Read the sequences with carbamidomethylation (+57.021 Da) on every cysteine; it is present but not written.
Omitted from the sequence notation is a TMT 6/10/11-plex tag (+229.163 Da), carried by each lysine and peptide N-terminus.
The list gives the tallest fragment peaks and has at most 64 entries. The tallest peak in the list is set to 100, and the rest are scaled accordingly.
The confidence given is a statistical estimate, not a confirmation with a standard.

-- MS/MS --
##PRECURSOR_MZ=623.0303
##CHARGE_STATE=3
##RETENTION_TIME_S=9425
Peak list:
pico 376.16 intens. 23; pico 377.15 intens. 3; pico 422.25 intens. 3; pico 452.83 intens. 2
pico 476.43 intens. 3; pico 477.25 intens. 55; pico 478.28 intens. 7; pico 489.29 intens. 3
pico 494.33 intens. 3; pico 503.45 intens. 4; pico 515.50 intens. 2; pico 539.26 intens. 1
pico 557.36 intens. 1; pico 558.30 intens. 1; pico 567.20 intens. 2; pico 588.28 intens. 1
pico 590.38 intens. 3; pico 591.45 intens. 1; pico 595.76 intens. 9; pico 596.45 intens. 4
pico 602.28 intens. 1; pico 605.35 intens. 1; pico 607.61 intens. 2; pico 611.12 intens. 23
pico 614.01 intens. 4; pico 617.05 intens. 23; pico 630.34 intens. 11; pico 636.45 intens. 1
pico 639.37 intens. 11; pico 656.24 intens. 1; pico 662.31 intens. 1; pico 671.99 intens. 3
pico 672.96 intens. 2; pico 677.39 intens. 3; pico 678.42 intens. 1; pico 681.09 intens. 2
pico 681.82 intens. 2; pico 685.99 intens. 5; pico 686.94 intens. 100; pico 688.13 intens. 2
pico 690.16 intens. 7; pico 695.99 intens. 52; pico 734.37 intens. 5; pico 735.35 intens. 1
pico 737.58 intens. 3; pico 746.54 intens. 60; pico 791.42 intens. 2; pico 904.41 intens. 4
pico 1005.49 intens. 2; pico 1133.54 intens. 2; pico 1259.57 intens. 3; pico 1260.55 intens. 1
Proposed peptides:
  VWFELTQGSITK - 99%
PTMs: only the fixed ones
Elemental formula: C82[13C]8H141N17[15N]2O23
Calculated mass: 1866.0657 Da
Mass error: +1.8 ppm
Share of listed intensity explained: 82%
Cleavages seen: 7 of 11
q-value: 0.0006
Protein match: Multimerin-2 (MMRN2, Q9H8L6)
Residues whose order the peaks leave open: V1-L5
Ions assigned:
- b10-H2O²⁺, 686.94
- b11²⁺, 746.54
- y2, 477.25
- b10²⁺, 695.99
- precursor-H2O³⁺, 617.05
- y1, 376.16
- b9-H2O²⁺, 630.34
- b9²⁺, 639.37
- b8²⁺, 595.76
- y2 isotope, 478.28
- y5, 734.37
- b5, 904.41
- b6²⁺, 503.45
- y3, 590.38
- y1 isotope, 377.15
- b9-H2O, 1259.57
- b6-H2O²⁺, 494.33
- y4, 677.39
- b7²⁺, 567.20
- b6, 1005.49
- b7, 1133.54
- y5 isotope, 735.35
- y4 isotope, 678.42
- y3 isotope, 591.45

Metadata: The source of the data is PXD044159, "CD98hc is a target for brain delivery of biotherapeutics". Source species: Homo sapiens. Proteolysis was carried out with trypsin. Instrument used: Orbitrap Fusion. Fragmentation used: CID. Low-resolution MS/MS; allow 0.5 m/z on fragment masses.